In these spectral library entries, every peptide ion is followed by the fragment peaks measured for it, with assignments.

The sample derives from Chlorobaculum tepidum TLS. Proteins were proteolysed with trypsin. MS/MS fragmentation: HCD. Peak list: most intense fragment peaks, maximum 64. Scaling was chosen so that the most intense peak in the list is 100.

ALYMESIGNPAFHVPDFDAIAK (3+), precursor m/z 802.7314
185.13 : 42.1 <b2+>, 187.07 : 19.5, 199.18 : 10.5, 201.12 : 20.2 <y2-NH3+>, 213.09 : 9.1
214.38 : 8.8, 218.15 : 52.8 <y2+>, 219.11 : 43.8, 229.12 : 12.5, 254.15 : 21.2
267.12 : 57.3, 280.61 : 10.1, 282.15 : 13.8, 286.14 : 16.2, 295.11 : 18.6
300.16 : 16.5, 300.23 : 9.2, 303.17 : 12.8, 330.11 : 14.4 <internal-MES-H2O>, 342.20 : 11.4
348.12 : 12.5 <internal-MES>, 348.19 : 34.0 <b3+>, 351.17 : 11.5, 360.95 : 12.7, 369.18 : 15.7
397.17 : 44.3, 402.27 : 22.9 <y4+>, 415.18 : 28.9, 453.22 : 18.6 <internal-PAFH>, 475.18 : 21.0 <internal-PDFD>
483.24 : 19.5, 484.32 : 12.9, 510.26 : 17.9, 528.27 : 17.6, 538.11 : 11.5
546.22 : 20.8 <internal-PDFDA>, 548.32 : 13.6, 552.29 : 25.5 <internal-PAFHV>, 624.29 : 19.9, 659.30 : 16.5 <internal-PDFDAI>
663.35 : 12.6, 664.36 : 23.0 <y6+>, 671.16 : 13.3, 714.37 : 16.6 <y13++>, 723.36 : 23.6
792.39 : 25.4, 799.43 : 29.8, 863.43 : 35.5, 876.45 : 91.9 <y8+>, 900.47 : 89.1
964.48 : 100.0 <y18++>, 975.51 : 26.7 <y9+>, 1002.46 : 15.3, 1013.56 : 63.4, 1026.46 : 11.7
1034.51 : 11.7, 1077.56 : 48.9, 1112.57 : 25.2 <y10+>, 1126.64 : 17.1, 1241.68 : 17.9
1259.63 : 23.9 <y11+>, 1305.66 : 17.4, 1427.73 : 16.0 <y13+>
P(correct): 0.99

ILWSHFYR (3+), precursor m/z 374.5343
183.15 : 4.5, 187.09 : 6.3, 190.16 : 3.4, 197.10 : 3.4 <internal-SH-CO>, 199.18 : 37.9 <a2+>
201.12 : 4.6, 207.09 : 3.4 <internal-SH-H2O>, 208.07 : 3.9, 209.09 : 3.1, 211.14 : 4.0
225.10 : 18.7 <internal-SH>, 226.12 : 7.6, 227.10 : 4.7, 227.18 : 6.1 <b2+>, 233.16 : 36.1
235.12 : 3.5, 244.13 : 8.6, 245.11 : 7.3, 247.63 : 4.0, 258.62 : 3.5
261.16 : 16.1, 261.66 : 17.9, 262.14 : 100.0, 272.07 : 3.7, 272.18 : 10.1
276.89 : 3.2, 283.14 : 4.9, 285.13 : 6.9 <internal-HF>, 286.33 : 3.2, 288.01 : 4.5
311.66 : 24.3 <y4++>, 320.84 : 3.4, 321.16 : 5.6 <y2-NH3+>, 330.19 : 5.6, 338.18 : 15.4 <y2+>
346.22 : 3.8, 355.17 : 7.5 <y5++>, 356.07 : 4.3, 357.21 : 5.1, 358.07 : 4.1
364.24 : 4.8, 368.23 : 6.3, 372.17 : 16.0 <internal-SHF>, 383.18 : 3.2, 385.26 : 53.8 <a3+>
439.70 : 11.0 <y6-NH3++>, 468.23 : 6.1 <y3-NH3+>, 485.25 : 39.5 <y3+>, 488.31 : 15.4, 522.32 : 23.0
622.31 : 16.3 <y4+>, 635.37 : 6.3, 709.34 : 56.6 <y5+>, 760.80 : 3.6, 768.04 : 3.6
895.42 : 9.3 <y6+>
P(correct): 0.99

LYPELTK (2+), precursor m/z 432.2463
183.11 : 1.4, 185.09 : 1.7, 186.11 : 1.3, 186.12 : 17.3, 187.11 : 3.9
199.11 : 3.9, 201.12 : 22.1, 204.13 : 100.0, 204.14 : 2.0, 227.10 : 14.0
229.11 : 1.2, 229.12 : 14.4, 230.15 : 1.9 <y2-H2O+>, 235.12 : 1.9, 248.16 : 5.4 <y2+>
249.16 : 20.4 <a2+>, 268.13 : 1.0, 277.15 : 1.1 <b2+>, 286.14 : 3.5, 294.17 : 4.1 <y5++>
315.17 : 26.2, 317.29 : 1.0, 333.18 : 24.0, 340.19 : 6.8 <internal-PEL>, 353.22 : 2.8
359.20 : 1.4, 361.24 : 7.6 <y3+>, 396.22 : 1.9, 397.21 : 2.6, 414.23 : 1.7
423.22 : 1.2, 441.24 : 2.9 <internal-PELT>, 472.28 : 1.7 <y4-H2O+>, 487.34 : 1.0, 490.29 : 3.1 <y4+>
569.33 : 1.7 <y5-H2O+>, 587.34 : 21.8 <y5+>, 628.30 : 3.0, 628.36 : 1.0, 724.15 : 1.0
725.44 : 2.0, 750.39 : 1.5, 754.80 : 1.0
P(correct): 0.99